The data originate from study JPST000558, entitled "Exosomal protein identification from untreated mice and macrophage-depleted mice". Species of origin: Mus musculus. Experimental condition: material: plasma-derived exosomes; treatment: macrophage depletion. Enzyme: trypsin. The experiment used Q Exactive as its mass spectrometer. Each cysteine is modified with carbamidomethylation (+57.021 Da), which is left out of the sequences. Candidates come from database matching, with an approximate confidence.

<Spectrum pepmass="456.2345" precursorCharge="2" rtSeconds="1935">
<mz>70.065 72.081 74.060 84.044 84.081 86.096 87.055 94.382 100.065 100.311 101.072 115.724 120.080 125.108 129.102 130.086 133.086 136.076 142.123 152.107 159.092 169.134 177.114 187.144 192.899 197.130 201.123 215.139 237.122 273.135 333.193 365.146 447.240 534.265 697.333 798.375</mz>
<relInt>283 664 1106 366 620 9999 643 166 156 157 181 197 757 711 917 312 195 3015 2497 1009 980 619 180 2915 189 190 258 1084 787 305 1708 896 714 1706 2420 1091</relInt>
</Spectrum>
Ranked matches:
#1 LTYSNWK (confidence 0.99)
Modified residues: none | Precursor mass error: -0.5 ppm | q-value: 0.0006 | Species: Mus musculus | Neutral mass: 910.454 Da
Peaks accounted for:
- y2 +WK, 333.193
- y3 +N, 447.240
- y4 +S, 534.265
- y5 +Y, 697.333
- y6 +T, 798.375
- b2 +LT, 215.139
- y1-H2O, 129.102
- y1-NH3, 130.086
- b2-H2O, 197.130
- a2, 187.144
- internal YSN, 365.146
- imm(T), 74.060
- imm(K-NH3), 84.081
- imm(L/I), 86.096
- imm(N), 87.055
- imm(Y), 136.076
- imm(W), 159.092